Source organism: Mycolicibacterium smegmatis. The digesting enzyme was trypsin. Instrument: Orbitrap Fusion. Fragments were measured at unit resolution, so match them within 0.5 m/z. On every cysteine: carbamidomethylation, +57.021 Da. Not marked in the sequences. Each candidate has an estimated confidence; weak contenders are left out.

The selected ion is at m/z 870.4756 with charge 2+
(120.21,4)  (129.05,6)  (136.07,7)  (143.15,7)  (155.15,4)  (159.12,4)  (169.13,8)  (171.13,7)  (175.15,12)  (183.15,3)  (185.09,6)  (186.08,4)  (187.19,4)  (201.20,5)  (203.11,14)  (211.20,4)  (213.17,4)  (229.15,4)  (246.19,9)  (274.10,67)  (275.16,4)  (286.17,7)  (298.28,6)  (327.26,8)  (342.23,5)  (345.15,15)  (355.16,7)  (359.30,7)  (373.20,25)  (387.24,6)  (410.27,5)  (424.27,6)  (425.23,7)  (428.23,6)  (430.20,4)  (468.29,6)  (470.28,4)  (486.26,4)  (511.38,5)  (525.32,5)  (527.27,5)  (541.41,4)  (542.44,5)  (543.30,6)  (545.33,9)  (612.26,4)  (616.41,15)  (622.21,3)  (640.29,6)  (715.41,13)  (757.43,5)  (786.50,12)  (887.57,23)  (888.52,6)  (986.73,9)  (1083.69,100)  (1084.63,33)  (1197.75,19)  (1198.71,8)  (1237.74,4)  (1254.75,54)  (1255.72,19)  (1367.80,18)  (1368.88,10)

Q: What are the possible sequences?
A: SDAVLGNPVTAVAWLAR
Probability correct: 0.99
Not ruled out: none in contention

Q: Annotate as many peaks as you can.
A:
159.12	imm W
175.15	y1 or a2
185.09	b2-H2O
203.11	b2
229.15	y2-NH3
246.19	y2 or a3
274.10	b3
342.23	y3-NH3
345.15	a4
355.16	b4-H2O
359.30	y3
373.20	b4
468.29	b5-H2O
486.26	b5
525.32	b6-H2O
527.27	y4-H2O
542.44	y10++
543.30	b6
545.33	y4
616.41	y5
640.29	b7-NH3
715.41	y6
786.50	y7
887.57	y8
888.52	y8 isotope
986.73	y9
1083.69	y10
1084.63	y10 isotope
1197.75	y11
1198.71	y11 isotope
1237.74	y12-NH3
1254.75	y12
1255.72	y12 isotope
1367.80	y13
1368.88	y13 isotope

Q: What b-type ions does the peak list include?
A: b2, b3, b4, b5 and b6.

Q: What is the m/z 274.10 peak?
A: The peak at m/z 274.10 belongs to b3, i.e. the first 3 residues (SDA), charge 1+.

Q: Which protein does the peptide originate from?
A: 2-keto-4-pentenoate hydratase (MSMEG_5940, A0R4S8), residues 198 to 214.

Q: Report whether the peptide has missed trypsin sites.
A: None were missed.